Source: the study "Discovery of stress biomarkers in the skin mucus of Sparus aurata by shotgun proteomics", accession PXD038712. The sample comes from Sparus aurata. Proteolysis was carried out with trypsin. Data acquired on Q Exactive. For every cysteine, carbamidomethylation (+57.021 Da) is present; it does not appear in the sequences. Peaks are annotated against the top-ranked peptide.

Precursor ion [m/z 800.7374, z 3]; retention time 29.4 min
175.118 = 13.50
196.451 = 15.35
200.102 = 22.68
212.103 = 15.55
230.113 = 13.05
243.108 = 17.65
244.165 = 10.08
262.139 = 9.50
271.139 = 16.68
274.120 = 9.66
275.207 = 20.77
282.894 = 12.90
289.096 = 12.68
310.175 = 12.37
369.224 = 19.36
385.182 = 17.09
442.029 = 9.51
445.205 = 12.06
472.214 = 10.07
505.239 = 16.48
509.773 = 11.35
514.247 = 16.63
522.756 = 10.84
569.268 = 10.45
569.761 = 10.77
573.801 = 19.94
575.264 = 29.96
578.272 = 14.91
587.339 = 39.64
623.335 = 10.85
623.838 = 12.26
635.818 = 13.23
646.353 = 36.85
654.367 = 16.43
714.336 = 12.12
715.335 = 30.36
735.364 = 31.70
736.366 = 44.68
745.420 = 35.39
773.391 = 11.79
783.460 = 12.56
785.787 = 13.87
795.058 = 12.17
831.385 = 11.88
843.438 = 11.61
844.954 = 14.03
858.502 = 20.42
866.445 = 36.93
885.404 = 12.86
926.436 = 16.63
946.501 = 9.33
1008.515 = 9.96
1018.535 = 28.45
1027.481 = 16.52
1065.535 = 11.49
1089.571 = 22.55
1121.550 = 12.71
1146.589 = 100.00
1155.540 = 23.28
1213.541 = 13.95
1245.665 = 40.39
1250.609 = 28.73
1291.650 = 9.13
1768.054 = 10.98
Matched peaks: 200.102 is int. AQ | 212.103 is int. PN | 230.113 is int. TQ | 243.108 is int. QN | 271.139 is b3 | 274.120 is int. CI | 275.207 is y2 | 289.096 is int. GAC | 385.182 is b4 | 445.205 is int. NSKD | 472.214 is b5 | 505.239 is b10-H2O(2+) | 509.773 is y8(2+) | 514.247 is b10(2+) | 569.268 is b11-H2O(2+) | 569.761 is b11-NH3(2+) | 573.801 is y10(2+) | 578.272 is b11(2+) | 623.335 is y11(2+) | 623.838 is y11(2+) isotope | 646.353 is y5 | 715.335 is b7 | 745.420 is y6 | 795.058 is parent-NH3(3+) | 843.438 is y15(2+) | 858.502 is y7 | 926.436 is b9 | 1008.515 is y18(2+) | 1018.535 is y8 | 1027.481 is b10 | 1065.535 is y19(2+) | 1089.571 is y9 | 1146.589 is y10 | 1155.540 is b11 | 1245.665 is y11
Peptide candidates:
1. AAQNSKDPNTQVGACIVNQEKK - confident, 99%
Modifications: only the fixed ones; Chemical formula: C98H166N32O36S; Error: +1.7 ppm; Share of listed intensity explained: 59%; Bonds covered: 14 of 21; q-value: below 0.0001; Source protein: Deoxycytidylate deaminase (LOC115581070, A0A671W2G8); Taxon: Sparus aurata; Observed mass: 2399.190 Da; Residues whose order the peaks leave open: A1-Q3, K6-D7, P8-N9, N18-E20